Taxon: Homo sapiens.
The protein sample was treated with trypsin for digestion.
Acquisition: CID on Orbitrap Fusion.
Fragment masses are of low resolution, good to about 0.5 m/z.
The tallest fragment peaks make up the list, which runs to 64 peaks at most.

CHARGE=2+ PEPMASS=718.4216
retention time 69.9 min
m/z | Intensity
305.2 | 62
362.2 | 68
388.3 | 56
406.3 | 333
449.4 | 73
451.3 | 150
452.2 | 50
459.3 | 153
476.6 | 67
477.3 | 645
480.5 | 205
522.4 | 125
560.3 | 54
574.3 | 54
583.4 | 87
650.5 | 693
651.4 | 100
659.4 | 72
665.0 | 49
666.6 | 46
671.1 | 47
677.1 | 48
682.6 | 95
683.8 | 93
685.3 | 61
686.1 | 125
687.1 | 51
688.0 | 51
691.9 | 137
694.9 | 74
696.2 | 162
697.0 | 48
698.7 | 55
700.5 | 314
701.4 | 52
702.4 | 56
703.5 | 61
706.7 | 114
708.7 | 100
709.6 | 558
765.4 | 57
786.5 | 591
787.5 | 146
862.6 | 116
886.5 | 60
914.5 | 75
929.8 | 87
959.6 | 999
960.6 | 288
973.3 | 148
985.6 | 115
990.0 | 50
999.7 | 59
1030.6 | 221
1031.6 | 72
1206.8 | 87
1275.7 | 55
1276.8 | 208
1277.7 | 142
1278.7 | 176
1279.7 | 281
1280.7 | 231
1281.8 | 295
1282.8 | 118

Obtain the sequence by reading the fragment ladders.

The precursor ion at m/z 718.4216 carries charge 2+, so its neutral mass is 1434.829 Da.

y ladder, starting at 19.018 for water plus a proton, read from the C-terminus:
y1 451.3: +432.3 = K(+304.21)
y2 522.4: +71.1 = A
y ion 650.5: +128.1 = a gap that fits Q, or A + G (order open)
y ion 765.4: +114.9 = D
y ion 862.6: +97.2 = P
y ion 959.6: +97.0 = P
y ion 1030.6: +71.0 = A
Taking the last y ion from MH+ leaves 405.2 = T with the terminal +304.21

b series read N-terminus first; origin at a proton (1.007):
b1 406.3: +405.3 = T with the terminal +304.21
b2 477.3: +71.0 = A
b3 574.3: +97.0 = P
b5 786.5: +212.2 = a gap that fits D + P, or L/I + V (order open)
b ion 914.5: +128.0 = a gap that fits Q, or A + G (order open)
b ion 985.6: +71.1 = A
From the last b ion up to MH+ less water: 432.2 = K(+304.21)

What the steps support is [TMTpro]-TAPPD[128.0 Da]AK[TMTpro]; they leave the rest open.

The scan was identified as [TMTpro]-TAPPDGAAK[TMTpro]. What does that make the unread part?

GA weighs 128.059, for the gap of 128.0.
Whole peptide: calculated 1434.833 Da, measured 1434.829.

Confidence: 0.99
Peak annotations: 451.3: y1; 522.4: y2; 650.5: y4; 765.4: y5; 862.6: y6; 959.6: y7; 480.5: y7²⁺; 1030.6: y8; 406.3: b1; 477.3: b2; 574.3: b3; 786.5: b5; 914.5: b7; 985.6: b8; 459.3: b2-H2O; 449.4: a2; 886.5: a7; 709.6: parent-H2O²⁺; 452.2: y1 M+1; 651.4: y4 M+1; 787.5: b5 M+1; 960.6: y7 M+1; 1031.6: y8 M+1